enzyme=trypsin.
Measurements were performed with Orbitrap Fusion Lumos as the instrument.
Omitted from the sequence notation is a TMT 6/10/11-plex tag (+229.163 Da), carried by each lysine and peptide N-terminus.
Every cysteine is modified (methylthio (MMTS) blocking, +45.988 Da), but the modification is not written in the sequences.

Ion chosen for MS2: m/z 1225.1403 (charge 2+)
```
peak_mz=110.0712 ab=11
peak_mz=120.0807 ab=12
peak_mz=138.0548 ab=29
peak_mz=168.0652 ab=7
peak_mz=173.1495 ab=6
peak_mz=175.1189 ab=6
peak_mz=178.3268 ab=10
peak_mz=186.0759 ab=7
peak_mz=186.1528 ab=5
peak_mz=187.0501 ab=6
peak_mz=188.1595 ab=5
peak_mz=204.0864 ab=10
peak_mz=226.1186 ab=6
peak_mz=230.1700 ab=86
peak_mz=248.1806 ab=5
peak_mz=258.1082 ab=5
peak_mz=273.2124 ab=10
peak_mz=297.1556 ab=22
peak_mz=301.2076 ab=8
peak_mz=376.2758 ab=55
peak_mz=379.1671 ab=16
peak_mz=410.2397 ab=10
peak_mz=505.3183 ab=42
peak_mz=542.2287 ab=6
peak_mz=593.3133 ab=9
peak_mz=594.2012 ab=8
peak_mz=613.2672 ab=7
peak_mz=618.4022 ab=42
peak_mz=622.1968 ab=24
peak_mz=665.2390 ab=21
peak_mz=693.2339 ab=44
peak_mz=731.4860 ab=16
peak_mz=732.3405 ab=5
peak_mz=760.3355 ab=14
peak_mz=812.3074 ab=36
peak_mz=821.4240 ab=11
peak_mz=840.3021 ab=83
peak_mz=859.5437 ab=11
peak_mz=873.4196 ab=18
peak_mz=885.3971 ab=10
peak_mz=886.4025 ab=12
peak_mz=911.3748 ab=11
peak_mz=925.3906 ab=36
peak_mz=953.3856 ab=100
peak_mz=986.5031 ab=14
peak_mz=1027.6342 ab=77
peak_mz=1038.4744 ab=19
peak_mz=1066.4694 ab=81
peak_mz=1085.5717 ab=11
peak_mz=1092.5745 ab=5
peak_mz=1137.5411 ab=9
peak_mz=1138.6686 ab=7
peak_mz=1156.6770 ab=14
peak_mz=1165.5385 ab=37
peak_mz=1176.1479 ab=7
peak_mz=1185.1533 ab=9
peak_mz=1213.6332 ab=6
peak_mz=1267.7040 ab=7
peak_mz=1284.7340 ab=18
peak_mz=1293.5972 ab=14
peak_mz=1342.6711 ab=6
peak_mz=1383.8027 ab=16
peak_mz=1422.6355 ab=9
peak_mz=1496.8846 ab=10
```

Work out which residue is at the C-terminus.
Lysine, i.e. K.

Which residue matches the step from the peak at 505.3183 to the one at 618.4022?
Here the gap is 113.0839, a match for leucine or isoleucine (L/I) with its residue mass of 113.0841.

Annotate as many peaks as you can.
y1 +K (376.2758), y2 +E (505.3183), y3 +I (618.4022), y4 +I (731.4860), y5 +Q (859.5437), y7 +PA (1027.6342), y8 +E (1156.6770), y9 +Q (1284.7340), y10 +V (1383.8027), y11 +L (1496.8846), b1 +C (379.1671), b2 +Y[+79.9663] (622.1968), b3 +A (693.2339), b4 +F (840.3021), b5 +L (953.3856), b6 +L (1066.4694), b7 +V (1165.5385), b8 +Q (1293.5972), b9 +E (1422.6355), y8-18 (1138.6686), y9-17 (1267.7040), a2 (594.2012), a3 (665.2390), a4 (812.3074), a5 (925.3906), a6 (1038.4744), a7 (1137.5411), precursor-98^2 (1176.1479), int. QE (258.1082), int. PAQ (297.1556), int. PAQI (410.2397), imm. F (120.0807), tag ion (230.1700)

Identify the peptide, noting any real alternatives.
  CY[+79.9663]AFLLVQEPAQIIEK [almost certain]

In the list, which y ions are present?
y1, y2, y3, y4, y5, y7, y8, y9, y10 and y11.